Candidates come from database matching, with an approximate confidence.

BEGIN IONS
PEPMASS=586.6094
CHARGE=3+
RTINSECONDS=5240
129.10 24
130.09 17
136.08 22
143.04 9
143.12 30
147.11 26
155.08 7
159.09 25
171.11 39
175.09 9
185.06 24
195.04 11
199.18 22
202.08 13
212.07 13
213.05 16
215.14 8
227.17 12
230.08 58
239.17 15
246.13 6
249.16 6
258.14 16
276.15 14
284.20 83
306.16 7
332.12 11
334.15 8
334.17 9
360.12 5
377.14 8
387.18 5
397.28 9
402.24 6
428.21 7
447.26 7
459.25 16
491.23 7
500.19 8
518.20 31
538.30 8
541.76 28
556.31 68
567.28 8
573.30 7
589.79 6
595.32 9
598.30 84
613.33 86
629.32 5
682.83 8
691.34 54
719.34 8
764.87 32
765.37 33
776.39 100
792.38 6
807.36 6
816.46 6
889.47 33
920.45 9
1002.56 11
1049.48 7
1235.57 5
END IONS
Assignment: DNFWLTREEYQEK
Chance of being right: 99%
Precursor error: +0.4 ppm
Explained intensity: 41%
Cleavages seen: 8 of 12
Protein: Actin-related protein 2 (ACTR2, A0A671X791)
Location: 382-394
Organism: Sparus aurata
Neutral mass: 1756.806 Da
Explained peaks: y9++ at 598.30, b2 at 230.08, y10++ at 691.34, y11++ M+1 at 765.37, y11++ at 764.87, y8++ at 541.76, y1 at 147.11, W immonium at 159.09, y1-H2O at 129.10, Y immonium at 136.08, y1-NH3 at 130.09, y2-H2O at 258.14, b2-NH3 at 213.05, y2 at 276.15, a2 at 202.08, b2-H2O at 212.07, y10-NH3++ at 682.83, b3 at 377.14, y4 at 567.28, y7++ at 491.23, y9-NH3++ at 589.79, y6-H2O at 807.36, b3-NH3 at 360.12, y3-NH3 at 387.18

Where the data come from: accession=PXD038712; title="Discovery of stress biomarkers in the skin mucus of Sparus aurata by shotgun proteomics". Sample species: Sparus aurata. Experimental condition: material: skin mucus; treatment: hypoxia. Enzyme: trypsin. Note that the instrument was Q Exactive.